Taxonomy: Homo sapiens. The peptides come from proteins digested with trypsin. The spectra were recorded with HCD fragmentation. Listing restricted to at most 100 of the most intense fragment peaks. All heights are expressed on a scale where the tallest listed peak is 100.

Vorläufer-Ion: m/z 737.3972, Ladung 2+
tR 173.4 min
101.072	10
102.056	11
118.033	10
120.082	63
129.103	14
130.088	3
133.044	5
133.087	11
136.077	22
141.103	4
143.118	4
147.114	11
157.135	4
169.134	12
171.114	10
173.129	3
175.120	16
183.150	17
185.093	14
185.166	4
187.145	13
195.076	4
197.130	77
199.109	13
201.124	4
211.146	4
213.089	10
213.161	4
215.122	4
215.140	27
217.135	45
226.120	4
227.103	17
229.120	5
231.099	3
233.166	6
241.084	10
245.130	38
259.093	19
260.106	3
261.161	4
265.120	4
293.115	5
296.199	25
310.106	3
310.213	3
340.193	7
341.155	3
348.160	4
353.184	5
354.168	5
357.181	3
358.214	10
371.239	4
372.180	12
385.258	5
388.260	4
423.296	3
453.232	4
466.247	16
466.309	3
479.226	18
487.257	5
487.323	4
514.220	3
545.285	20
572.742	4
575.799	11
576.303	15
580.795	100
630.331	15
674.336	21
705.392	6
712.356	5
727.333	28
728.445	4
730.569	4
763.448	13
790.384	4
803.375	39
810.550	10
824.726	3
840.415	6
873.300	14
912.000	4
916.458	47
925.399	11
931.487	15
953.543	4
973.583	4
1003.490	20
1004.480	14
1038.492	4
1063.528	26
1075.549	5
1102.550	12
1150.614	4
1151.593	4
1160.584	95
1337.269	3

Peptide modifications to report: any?
Yes, record deamidation on Q8 and carbamidomethylation on C9.

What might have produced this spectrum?
ITVPFLEQ(+0.98)C(+57.02)PIR, probability 99%

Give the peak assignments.
imm E 102.06; imm F 120.08; imm C(cam) 133.04; internal TV-CO 173.13; y1 175.12; internal PI-CO 183.15; a2 187.15; b2-H2O 197.13; internal TV 201.12; internal PI 211.15; b2 215.14; internal PF-CO 217.14; internal EQ(+0.98)-CO 231.10; internal FL-CO 233.17; internal EQ(+0.98)-H2O 241.08; internal PF 245.13; internal EQ(+0.98) 259.09; internal FL 261.16; b3-H2O 296.20; internal LEQ(+0.98)-H2O 354.17; internal PFL 358.21; internal LEQ(+0.98) 372.18; y3 385.26; internal PFLE 487.26; y4 545.29; y9 2+ 580.80; y10 2+ 630.33; y5 674.34; y6 803.38; y7 916.46; y8 1063.53; y9 1160.58